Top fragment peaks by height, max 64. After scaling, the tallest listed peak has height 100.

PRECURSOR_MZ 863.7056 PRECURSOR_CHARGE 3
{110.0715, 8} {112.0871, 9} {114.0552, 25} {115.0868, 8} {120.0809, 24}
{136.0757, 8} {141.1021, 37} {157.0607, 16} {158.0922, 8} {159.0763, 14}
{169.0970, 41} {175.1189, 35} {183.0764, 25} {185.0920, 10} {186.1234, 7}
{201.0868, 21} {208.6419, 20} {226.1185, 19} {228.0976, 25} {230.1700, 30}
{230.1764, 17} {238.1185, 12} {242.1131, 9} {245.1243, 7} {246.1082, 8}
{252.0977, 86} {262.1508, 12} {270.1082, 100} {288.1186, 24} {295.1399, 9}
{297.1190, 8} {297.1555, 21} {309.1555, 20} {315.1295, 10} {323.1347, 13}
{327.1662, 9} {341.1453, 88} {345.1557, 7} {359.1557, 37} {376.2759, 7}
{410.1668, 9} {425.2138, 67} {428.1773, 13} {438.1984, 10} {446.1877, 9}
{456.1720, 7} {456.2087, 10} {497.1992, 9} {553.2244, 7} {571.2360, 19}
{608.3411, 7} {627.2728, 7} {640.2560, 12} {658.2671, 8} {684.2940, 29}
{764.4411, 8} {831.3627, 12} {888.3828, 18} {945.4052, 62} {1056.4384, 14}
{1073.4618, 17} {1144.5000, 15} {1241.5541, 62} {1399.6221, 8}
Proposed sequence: (ac)-ASSASSSPAGTEDSAPAQGGFGSDYSR
Estimated probability: 99%
Monoisotopic mass: 2588.0899 Da
Explained intensity: 73%
Cleavages seen: 17 of 26
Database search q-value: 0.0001
Source protein: Isoform 3 of Ankyrin-3 (ANK3, Q12955-5)
Position in protein: 2-28
Protein's organism: Homo sapiens
Neutral mass: 2588.095 Da
Order not fixed by the main ion series: S6-D13, S14-A15, S23-D24
What each peak is: 175.1189: y1 +R | 262.1508: y2 +S | 425.2138: y3 +Y | 627.2728: y5 +SD | 684.2940: y6 +G | 831.3627: y7 +F | 888.3828: y8 +G | 945.4052: y9 +G | 1073.4618: y10 +Q | 1144.5000: y11 +A | 1241.5541: y12 +P | 1399.6221: y14 +SA | 114.0552: b1 +(ac)-A | 201.0868: b2 +S | 288.1186: b3 +S | 359.1557: b4 +A | 446.1877: b5 +S | 158.0922: y1-NH3 | 245.1243: y2-NH3 | 1056.4384: y10-NH3 | 183.0764: b2-H2O | 270.1082: b3-H2O | 341.1453: b4-H2O | 428.1773: b5-H2O | 141.1021: int. PA-CO | 159.0763: int. SA | 169.0970: int. PA | 185.0920: int. SP | 226.1185: int. PAG | 228.0976: int. SSA-H2O | 246.1082: int. SSA | 297.1555: int. PAQ | 327.1662: int. PAGT | 456.2087: int. PAGTE | 571.2360: int. PAGTED | 112.0871: R-NH3 immonium | 120.0809: F immonium | 136.0757: Y immonium

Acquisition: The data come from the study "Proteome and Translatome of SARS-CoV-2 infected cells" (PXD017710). The sample analysed here came from Homo sapiens. Experimental condition: run type: fraction series; material: cells; fraction: 1. Digest: trypsin. Spectra were recorded on Q Exactive HF using HCD fragmentation.